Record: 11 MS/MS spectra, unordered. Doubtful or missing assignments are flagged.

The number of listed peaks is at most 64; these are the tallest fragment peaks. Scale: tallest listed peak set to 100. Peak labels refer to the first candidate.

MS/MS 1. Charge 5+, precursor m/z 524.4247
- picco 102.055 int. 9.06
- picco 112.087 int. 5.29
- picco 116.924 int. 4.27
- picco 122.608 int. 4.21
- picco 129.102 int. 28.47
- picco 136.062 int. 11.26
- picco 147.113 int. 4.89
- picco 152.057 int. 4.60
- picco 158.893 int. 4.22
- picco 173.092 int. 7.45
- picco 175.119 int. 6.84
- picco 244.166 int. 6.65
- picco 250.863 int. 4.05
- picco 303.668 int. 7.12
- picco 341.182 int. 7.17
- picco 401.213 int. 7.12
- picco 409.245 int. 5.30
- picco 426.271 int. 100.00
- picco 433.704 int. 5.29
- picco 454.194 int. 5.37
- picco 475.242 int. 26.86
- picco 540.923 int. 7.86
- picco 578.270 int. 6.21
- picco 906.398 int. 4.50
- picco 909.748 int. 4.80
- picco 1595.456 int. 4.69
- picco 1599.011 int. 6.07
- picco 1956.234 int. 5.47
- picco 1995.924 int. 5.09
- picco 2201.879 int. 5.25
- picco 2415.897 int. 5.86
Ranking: none found

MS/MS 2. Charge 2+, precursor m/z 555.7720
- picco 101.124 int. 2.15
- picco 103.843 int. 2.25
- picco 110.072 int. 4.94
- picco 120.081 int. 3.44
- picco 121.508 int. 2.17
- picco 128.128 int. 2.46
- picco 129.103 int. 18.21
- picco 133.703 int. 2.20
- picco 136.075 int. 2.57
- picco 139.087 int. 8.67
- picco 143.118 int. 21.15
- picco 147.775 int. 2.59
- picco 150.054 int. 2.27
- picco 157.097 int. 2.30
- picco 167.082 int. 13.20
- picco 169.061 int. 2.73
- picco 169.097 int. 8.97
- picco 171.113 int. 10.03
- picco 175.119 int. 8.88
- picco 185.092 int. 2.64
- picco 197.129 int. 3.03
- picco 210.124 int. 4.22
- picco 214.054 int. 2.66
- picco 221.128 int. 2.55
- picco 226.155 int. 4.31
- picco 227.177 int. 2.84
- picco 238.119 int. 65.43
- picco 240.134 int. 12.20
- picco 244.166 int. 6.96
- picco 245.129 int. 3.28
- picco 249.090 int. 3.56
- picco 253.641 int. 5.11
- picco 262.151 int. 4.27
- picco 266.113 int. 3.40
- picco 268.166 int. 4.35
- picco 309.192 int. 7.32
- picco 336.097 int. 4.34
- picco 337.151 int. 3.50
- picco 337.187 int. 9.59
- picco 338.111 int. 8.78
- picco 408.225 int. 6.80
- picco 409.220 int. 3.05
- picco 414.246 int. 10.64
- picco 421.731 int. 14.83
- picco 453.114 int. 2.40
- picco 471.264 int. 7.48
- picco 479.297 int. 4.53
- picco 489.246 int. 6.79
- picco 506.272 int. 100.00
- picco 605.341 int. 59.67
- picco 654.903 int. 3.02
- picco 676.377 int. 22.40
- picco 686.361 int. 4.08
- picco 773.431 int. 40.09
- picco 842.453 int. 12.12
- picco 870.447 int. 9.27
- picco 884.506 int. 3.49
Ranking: unknown

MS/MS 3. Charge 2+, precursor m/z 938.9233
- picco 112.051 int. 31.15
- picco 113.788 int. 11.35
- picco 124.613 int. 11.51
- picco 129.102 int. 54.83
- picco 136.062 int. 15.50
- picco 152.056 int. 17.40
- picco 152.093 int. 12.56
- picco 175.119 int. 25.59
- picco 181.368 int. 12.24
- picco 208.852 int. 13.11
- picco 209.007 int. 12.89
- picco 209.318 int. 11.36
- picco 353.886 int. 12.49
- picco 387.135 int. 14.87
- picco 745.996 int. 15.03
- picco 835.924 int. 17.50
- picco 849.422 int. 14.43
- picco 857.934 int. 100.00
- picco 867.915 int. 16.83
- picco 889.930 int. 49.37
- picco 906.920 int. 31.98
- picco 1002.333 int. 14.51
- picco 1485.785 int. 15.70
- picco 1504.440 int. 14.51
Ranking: no reliable match

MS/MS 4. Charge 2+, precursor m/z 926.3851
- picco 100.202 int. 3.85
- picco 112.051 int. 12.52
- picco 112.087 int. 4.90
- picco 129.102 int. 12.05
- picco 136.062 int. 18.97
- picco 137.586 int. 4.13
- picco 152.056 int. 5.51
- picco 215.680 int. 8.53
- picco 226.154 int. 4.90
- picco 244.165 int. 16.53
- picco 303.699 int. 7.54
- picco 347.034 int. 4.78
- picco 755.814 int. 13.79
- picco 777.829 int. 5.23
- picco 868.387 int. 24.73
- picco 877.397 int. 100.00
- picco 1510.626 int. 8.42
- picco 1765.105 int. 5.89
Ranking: none found

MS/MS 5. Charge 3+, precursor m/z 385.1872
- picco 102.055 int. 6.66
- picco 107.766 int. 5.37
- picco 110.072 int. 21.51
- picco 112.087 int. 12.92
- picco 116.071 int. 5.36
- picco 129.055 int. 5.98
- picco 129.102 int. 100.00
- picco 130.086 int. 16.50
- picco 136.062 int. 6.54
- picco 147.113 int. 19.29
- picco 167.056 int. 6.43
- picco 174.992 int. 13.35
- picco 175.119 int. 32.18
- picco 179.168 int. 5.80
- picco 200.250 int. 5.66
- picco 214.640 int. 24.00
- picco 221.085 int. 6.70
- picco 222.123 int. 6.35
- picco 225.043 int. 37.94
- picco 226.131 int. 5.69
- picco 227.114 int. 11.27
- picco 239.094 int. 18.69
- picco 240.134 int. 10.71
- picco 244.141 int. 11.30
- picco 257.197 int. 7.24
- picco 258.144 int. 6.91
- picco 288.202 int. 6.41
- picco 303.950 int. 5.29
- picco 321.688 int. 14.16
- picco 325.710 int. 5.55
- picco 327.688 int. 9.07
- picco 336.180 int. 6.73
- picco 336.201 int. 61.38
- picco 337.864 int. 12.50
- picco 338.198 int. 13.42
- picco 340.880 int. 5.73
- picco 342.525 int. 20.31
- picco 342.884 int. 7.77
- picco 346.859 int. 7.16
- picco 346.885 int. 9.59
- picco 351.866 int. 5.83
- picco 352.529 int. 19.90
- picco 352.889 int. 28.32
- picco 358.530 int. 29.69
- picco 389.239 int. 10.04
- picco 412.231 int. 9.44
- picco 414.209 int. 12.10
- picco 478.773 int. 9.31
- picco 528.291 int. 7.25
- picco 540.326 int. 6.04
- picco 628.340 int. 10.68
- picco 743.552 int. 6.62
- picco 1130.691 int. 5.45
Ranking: not identified

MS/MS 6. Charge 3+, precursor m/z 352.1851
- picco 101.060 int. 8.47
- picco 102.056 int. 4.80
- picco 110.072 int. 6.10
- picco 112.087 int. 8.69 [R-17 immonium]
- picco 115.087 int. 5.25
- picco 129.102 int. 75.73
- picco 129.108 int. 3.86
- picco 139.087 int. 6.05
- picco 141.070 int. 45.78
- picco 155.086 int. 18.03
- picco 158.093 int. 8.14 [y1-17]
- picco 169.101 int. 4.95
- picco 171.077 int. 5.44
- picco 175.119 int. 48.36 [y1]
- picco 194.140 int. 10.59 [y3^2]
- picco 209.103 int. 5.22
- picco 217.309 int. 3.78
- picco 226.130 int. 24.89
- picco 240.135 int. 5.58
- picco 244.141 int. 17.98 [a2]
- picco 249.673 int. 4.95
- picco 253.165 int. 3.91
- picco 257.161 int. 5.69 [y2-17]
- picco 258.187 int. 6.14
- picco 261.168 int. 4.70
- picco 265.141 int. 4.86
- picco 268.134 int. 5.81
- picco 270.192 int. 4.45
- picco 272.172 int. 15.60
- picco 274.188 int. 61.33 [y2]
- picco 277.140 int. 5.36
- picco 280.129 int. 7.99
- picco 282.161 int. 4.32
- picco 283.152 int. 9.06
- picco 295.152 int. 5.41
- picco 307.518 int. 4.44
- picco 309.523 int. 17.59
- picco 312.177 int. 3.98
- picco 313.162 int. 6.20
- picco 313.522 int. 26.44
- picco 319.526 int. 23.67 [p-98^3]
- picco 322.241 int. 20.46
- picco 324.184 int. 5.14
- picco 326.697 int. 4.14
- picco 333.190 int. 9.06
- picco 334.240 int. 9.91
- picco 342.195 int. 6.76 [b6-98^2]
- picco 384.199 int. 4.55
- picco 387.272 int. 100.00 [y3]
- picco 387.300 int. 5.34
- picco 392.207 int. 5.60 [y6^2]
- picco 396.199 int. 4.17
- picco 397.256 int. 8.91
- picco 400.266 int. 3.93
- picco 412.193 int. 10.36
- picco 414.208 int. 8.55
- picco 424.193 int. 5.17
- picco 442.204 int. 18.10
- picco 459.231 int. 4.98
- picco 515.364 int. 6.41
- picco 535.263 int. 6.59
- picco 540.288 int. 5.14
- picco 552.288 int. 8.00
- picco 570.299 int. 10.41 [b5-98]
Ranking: {"RDS(ph)KTLVR": "60%", "RDSKT(ph)LVR": "35%"}
Positional isomers that this scan does not fully resolve.

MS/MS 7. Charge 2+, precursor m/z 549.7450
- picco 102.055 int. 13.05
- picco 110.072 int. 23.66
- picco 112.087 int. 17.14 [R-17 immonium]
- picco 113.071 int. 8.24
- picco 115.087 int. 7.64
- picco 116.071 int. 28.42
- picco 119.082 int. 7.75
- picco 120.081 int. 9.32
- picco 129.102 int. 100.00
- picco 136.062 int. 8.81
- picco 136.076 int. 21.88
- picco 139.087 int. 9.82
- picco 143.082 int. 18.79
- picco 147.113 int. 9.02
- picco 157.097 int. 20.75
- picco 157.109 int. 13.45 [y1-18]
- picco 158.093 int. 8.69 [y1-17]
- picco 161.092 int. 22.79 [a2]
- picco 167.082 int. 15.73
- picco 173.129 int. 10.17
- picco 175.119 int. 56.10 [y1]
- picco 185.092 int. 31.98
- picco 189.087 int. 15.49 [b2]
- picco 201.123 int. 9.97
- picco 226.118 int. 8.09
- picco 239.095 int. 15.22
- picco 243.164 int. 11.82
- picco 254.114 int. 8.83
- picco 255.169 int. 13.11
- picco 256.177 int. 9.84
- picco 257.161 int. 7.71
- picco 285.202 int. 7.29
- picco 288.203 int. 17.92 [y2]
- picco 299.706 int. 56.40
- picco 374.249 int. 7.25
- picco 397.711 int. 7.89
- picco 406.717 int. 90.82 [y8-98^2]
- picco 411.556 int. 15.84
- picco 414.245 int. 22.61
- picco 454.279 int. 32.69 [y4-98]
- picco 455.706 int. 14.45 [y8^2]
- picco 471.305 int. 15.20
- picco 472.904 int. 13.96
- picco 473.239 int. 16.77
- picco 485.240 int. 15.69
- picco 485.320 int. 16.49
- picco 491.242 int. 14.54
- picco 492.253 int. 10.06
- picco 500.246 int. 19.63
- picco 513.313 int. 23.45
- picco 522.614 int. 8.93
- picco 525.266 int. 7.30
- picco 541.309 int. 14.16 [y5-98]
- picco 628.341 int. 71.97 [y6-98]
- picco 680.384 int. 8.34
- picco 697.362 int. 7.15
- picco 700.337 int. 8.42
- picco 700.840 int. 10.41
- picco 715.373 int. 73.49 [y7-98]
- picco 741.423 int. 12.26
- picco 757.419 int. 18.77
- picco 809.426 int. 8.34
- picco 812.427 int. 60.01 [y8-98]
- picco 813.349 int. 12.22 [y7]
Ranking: {"STPSSSPS(ph)LR": "55%", "STPSSS(ph)PSLR": "40%"}
Positional isomers that this scan does not fully resolve.

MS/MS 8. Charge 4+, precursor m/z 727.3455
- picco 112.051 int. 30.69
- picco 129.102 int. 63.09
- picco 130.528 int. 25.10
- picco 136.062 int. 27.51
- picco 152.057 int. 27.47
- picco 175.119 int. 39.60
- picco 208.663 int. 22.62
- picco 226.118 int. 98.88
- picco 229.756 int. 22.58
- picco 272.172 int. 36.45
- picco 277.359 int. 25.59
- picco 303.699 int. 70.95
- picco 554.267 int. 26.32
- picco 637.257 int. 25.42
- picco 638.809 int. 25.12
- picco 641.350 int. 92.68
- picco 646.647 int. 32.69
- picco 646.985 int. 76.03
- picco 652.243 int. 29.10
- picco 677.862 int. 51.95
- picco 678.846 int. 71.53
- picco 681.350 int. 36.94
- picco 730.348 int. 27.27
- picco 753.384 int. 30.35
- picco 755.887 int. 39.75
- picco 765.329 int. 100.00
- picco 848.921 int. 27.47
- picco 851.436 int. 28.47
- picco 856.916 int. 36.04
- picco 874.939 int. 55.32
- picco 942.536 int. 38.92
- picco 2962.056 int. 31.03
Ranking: no confident match

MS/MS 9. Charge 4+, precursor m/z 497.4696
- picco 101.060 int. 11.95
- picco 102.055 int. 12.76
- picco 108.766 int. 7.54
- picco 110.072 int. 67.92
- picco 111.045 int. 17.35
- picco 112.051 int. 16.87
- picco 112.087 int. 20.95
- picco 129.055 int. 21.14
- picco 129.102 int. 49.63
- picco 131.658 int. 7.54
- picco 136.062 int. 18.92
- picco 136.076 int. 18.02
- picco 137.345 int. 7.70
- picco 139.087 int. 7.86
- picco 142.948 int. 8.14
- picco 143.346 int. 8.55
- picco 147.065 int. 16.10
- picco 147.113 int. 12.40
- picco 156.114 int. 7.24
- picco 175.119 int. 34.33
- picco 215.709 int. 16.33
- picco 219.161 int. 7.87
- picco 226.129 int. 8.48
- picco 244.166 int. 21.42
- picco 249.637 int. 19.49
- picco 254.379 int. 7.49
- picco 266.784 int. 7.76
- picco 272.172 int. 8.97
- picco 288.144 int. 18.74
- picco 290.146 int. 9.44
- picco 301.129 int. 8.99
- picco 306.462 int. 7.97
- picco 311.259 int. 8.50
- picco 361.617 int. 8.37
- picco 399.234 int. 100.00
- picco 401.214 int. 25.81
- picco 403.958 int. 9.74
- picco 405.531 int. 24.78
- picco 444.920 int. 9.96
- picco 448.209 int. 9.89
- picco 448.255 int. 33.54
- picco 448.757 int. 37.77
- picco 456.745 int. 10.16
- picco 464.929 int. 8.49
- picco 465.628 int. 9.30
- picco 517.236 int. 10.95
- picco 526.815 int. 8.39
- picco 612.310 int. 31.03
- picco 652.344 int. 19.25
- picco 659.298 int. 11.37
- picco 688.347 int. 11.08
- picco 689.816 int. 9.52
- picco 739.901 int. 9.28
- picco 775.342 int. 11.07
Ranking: unidentified

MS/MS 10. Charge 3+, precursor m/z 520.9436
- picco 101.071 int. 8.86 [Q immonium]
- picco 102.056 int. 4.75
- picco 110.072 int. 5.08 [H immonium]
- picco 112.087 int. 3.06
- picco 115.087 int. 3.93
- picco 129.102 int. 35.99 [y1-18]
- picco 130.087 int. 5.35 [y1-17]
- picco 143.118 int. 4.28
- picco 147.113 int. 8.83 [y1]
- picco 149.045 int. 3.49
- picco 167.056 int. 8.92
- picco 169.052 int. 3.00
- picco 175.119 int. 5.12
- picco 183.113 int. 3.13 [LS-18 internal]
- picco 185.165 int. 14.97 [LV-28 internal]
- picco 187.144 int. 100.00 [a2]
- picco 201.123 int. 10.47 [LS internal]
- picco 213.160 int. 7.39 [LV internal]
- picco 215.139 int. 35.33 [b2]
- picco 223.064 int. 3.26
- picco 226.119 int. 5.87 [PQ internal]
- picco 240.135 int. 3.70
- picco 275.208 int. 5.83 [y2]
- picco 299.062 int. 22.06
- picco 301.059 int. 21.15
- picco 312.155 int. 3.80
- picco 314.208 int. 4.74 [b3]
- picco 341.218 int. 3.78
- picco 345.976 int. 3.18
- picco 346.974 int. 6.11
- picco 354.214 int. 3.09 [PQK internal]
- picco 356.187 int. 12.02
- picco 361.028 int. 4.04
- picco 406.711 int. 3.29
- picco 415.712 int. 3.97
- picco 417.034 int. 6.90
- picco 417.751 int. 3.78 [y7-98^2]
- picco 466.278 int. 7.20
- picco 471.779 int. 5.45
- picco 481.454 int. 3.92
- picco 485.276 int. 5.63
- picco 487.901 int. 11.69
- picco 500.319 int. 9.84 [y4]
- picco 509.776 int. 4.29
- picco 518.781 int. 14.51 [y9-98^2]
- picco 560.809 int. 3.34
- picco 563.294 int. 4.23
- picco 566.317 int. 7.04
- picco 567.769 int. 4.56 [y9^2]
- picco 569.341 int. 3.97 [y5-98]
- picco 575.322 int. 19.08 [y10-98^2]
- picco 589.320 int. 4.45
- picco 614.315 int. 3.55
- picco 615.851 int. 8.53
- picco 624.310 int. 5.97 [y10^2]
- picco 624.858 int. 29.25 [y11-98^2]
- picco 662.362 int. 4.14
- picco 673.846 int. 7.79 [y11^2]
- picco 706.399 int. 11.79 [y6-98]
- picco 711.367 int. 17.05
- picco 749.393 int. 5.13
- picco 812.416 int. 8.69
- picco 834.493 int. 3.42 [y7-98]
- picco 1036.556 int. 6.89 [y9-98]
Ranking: {"TLVLSDKHS(ph)PQKK": "99%"}
Share of listed intensity explained: 61%

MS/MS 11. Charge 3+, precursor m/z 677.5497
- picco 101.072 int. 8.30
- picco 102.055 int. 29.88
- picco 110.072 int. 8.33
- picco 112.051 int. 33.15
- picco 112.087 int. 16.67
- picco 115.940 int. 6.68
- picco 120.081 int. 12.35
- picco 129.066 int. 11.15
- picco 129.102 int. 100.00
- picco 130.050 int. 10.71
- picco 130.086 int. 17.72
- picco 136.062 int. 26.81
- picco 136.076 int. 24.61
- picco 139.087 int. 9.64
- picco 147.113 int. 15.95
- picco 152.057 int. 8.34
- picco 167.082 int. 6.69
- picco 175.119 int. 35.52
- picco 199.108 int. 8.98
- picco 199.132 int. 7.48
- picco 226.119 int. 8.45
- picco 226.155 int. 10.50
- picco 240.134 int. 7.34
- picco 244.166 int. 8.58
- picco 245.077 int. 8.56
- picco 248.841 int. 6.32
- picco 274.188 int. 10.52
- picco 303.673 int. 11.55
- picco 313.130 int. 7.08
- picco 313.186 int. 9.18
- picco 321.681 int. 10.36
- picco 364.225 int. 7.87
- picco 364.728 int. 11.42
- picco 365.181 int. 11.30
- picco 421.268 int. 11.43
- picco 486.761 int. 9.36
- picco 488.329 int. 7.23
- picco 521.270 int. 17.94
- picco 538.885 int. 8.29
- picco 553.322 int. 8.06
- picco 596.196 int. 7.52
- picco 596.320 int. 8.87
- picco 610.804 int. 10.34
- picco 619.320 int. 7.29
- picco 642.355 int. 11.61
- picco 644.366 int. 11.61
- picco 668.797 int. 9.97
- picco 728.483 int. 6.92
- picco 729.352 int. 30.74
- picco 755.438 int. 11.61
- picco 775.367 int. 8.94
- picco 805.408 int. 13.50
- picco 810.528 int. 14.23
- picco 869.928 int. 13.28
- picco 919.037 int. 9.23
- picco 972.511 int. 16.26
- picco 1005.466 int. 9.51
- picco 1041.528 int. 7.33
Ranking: unknown

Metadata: Sample species: Homo sapiens. MS instrument: Q Exactive HF.